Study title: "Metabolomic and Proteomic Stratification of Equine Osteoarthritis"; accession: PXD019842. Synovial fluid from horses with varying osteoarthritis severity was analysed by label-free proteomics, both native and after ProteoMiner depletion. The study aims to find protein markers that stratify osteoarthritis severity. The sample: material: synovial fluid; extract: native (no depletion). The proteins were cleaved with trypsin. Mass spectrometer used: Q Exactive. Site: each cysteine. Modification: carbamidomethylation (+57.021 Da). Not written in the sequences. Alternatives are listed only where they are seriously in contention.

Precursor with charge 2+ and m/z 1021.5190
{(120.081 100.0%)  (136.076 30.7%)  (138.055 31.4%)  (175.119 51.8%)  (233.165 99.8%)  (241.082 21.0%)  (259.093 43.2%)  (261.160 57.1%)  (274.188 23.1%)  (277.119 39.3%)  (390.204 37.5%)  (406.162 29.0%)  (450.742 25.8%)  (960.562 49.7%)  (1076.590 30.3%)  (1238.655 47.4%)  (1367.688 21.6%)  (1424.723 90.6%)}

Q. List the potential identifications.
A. LFEEVGEYDFQNALIVR (almost certain)

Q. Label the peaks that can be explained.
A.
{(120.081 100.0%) [imm F]  (136.076 30.7%) [imm Y]  (138.055 31.4%) [n/a]  (175.119 51.8%) [y1]  (233.165 99.8%) [a2]  (241.082 21.0%) [internal EE-H2O]  (259.093 43.2%) [internal EE]  (261.160 57.1%) [b2]  (274.188 23.1%) [y2]  (277.119 39.3%) [internal FE]  (390.204 37.5%) [b3]  (406.162 29.0%) [internal FEE]  (450.742 25.8%) [n/a]  (960.562 49.7%) [y8]  (1076.590 30.3%) [n/a]  (1238.655 47.4%) [y10]  (1367.688 21.6%) [y11]  (1424.723 90.6%) [y12]}